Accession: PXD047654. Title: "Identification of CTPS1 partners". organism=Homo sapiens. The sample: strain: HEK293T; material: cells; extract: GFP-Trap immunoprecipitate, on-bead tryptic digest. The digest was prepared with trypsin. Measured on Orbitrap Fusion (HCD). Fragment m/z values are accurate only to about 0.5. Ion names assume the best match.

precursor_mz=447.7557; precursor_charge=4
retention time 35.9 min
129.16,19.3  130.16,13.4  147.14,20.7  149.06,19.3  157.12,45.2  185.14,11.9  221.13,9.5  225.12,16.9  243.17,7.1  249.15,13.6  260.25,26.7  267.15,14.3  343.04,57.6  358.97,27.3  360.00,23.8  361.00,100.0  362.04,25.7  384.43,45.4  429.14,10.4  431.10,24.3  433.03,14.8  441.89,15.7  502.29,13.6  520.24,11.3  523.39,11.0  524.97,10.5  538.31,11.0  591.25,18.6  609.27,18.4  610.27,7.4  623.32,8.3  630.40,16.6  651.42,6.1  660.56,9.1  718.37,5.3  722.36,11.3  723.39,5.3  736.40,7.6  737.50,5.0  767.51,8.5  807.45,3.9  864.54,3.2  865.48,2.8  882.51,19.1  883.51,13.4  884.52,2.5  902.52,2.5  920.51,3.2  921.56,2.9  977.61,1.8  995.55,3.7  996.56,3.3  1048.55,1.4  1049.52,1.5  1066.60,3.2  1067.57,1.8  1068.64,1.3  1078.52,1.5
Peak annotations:
| m/z | ion |
|---|---|
| 147.14 | y1+ |
| 260.25 | y2+ |
| 502.29 | y4+ |
| 630.40 | y5+ |
| 767.51 | y6+ |
| 384.43 | y6++ |
| 882.51 | y7+ |
| 441.89 | y7++ |
| 995.55 | y8+ |
| 1066.60 | y9+ |
| 185.14 | b2+ |
| 538.31 | b5+ |
| 609.27 | b6+ |
| 722.36 | b7+ |
| 129.16 | y1-H2O+ |
| 243.17 | y2-NH3+ |
| 864.54 | y7-H2O+ |
| 524.97 | y9-H2O++ |
| 660.56 | y12-H2O++ |
| 520.24 | b5-H2O+ |
| 591.25 | b6-H2O+ |
| 157.12 | a2+ |
| 610.27 | b6+ isotope |
| 723.39 | b7+ isotope |
| 883.51 | y7+ isotope |
| 1067.57 | y9+ isotope |
Sequence: ALEHSALAIN(deam)HKLEIK
Assignment confidence: 0.99
Mods: deamidation on N10
Chemical formula: C80H134N22O24
Error: -0.2 ppm
Share of listed intensity explained: 46%
Bonds covered: 11 of 15
Species: Homo sapiens
Precursor neutral mass: 1786.994 Da